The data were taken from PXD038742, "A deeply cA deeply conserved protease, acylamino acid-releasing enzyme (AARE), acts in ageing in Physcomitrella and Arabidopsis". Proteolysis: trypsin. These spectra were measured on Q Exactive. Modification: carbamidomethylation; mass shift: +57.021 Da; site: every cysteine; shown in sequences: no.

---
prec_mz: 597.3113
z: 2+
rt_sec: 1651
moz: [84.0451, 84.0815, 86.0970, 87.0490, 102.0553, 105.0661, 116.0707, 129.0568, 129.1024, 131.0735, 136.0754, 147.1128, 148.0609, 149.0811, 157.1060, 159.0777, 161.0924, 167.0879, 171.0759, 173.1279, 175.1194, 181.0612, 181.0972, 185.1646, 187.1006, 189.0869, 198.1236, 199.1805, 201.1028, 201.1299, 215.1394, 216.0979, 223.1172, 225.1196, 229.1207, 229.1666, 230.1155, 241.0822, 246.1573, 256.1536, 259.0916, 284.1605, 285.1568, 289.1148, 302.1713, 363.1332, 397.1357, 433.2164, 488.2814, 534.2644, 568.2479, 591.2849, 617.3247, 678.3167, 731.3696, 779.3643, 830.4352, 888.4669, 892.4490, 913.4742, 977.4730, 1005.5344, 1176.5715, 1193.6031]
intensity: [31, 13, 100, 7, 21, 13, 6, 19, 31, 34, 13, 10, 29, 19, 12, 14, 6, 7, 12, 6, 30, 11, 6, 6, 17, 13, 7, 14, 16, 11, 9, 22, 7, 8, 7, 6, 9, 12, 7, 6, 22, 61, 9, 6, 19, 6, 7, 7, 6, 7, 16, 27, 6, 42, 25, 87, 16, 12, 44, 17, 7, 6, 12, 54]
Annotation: 175.1194 = y1, 433.2164 = y5, 534.2644 = y6, 591.2849 = y7, 678.3167 = y8, 779.3643 = y9, 892.4490 = y10, 1005.5344 = y11, 189.0869 = b2, 302.1713 = b3, 171.0759 = b2-H2O, 284.1605 = b3-H2O, 161.0924 = a2, 159.0777 = internal-GT, 215.1394 = internal-TI, 216.0979 = internal-GTG, 86.0970 = L/I immonium
Possible peptides: {"STIITSGTGGGSR": "very strong, 99%"}
Formula: C47H84N16O20 | Precursor mass error: +2.7 ppm | Intensity explained: 44% | Source protein: RNA-binding protein 8A (LOC112284639, A0A2K1KA33) | Residues: 41-53 | Precursor neutral mass: 1192.608 Da | Stretches of unproven order: S1-T2, G9-S12